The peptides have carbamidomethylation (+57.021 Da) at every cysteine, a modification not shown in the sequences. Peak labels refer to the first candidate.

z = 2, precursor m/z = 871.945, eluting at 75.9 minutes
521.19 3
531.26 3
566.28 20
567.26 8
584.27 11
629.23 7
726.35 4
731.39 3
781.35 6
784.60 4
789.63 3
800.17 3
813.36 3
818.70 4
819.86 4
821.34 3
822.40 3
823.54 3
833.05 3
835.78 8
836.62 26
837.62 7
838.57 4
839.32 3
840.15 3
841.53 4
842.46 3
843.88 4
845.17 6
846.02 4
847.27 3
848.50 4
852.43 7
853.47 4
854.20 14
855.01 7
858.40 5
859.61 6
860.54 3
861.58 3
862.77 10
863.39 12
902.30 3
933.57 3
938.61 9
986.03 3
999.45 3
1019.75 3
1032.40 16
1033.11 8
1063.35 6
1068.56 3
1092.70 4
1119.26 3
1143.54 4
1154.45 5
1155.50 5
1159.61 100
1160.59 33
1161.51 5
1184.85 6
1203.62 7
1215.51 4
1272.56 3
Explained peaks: {"781.35": "y7", "852.43": "y8 +A", "1068.56": "y10 +SE", "1215.51": "y11 +F", "836.62": "y15^2", "862.77": "prec-H2O^2", "853.47": "y8 iso1"}
Peptide: AITEIFSEAGFTDITK (90%)
Modified residues: none
Explained intensity: 12%
Bond coverage: 5 of 15
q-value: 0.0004
Residues the ladder does not order: I2-I5, S7-E8, G10-K16

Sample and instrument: The enzyme used for digestion was trypsin. Note that fragmentation was by CID. Fragments were measured at unit resolution, so match them within 0.5 m/z.